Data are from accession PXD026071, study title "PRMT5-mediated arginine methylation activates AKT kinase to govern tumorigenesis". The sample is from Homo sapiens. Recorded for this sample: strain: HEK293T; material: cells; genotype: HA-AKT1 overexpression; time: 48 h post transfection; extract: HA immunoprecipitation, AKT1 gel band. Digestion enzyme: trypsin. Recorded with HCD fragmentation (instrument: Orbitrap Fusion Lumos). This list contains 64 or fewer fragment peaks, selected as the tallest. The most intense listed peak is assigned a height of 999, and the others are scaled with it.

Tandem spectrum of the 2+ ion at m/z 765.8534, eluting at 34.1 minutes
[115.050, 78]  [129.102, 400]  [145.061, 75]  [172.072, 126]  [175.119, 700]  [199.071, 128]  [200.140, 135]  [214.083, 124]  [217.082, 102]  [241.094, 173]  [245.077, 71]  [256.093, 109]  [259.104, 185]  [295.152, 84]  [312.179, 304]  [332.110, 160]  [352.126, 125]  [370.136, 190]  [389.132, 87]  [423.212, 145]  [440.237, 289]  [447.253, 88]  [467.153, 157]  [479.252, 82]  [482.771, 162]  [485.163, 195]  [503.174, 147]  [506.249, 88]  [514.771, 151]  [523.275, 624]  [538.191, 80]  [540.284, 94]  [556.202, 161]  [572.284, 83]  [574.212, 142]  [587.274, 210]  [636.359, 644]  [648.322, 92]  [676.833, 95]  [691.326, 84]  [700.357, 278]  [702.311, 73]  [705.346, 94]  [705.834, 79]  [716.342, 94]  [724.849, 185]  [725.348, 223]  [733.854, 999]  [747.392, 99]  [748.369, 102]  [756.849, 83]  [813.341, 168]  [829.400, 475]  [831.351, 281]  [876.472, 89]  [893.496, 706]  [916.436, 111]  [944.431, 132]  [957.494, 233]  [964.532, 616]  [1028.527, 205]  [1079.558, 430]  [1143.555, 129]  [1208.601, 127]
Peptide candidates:
* GGGSEDAKEIM[+15.9949]QHR: 99%
Molecular formula: C60H99N21O24S
Precursor error: +2.0 ppm
Explained intensity: 82%
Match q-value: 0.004
Neutral mass: 1529.692 Da
Specificity: one end was not made by the enzyme
Explained peaks:
mz,ion
733.85,p-CH4SO²⁺
893.50,y7-CH4SO
175.12,y1
636.36,y5-CH4SO
523.28,y4-CH4SO
964.53,y8-CH4SO
829.40,y6
1079.56,y9-CH4SO
312.18,y2
440.24,y3
831.35,b9
700.36,y5
957.49,y7
587.27,y4
1028.53,y8
485.16,b6-H2O
370.14,b5-H2O
259.10,b4
241.09,b4-H2O
813.34,b9-H2O
482.77,y8-CH4SO²⁺
556.20,b7-H2O
332.11,int. SED
514.77,y8²⁺
503.17,b6
423.21,y3-NH3
574.21,b7
200.14,int. AK
944.43,b10
1143.56,y9
199.07,int. SE-H2O
1208.60,y10-CH4SO
172.07,b3
916.44,a10
217.08,int. SE
540.28,y9-CH4SO²⁺
447.25,y7-CH4SO²⁺
389.13,int. GSED
295.15,y2-NH3
756.85,p-H2O²⁺
572.28,y9²⁺
479.25,y7²⁺
115.05,b2
145.06,int. GS
702.31,b8
245.08,int. ED